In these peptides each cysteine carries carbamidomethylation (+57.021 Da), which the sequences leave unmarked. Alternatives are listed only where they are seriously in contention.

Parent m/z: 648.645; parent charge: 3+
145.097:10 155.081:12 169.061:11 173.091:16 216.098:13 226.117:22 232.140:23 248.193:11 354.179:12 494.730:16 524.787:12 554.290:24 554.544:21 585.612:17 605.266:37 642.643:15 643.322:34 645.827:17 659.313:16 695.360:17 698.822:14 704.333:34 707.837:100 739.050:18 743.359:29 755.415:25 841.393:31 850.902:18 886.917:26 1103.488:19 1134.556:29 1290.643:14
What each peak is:
232.14 y2
605.27 y6
704.33 y7
841.39 y8
494.73 y9 2+
1103.49 y10
659.31 y12 2+
707.84 y13 2+
743.36 y14 2+
850.90 y16 2+
173.09 b2
155.08 b2-H2O
226.12 b3-H2O
145.10 a2
642.64 parent-H2O 3+
216.10 int(TN)
Suggested sequence: ATATNAPTLDFHVGSNDGR (0.99)
Formula: C81H126N26O30 | Monoisotopic mass: 1942.9133 Da | Intensity explained: 58% | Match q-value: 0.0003 | Order taken from the database: A1-T2, T4-N5, T8-L9, G14-D17, G18-R19

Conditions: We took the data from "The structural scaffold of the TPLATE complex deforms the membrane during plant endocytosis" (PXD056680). The sample derives from Arabidopsis thaliana. The sample was digested using trypsin.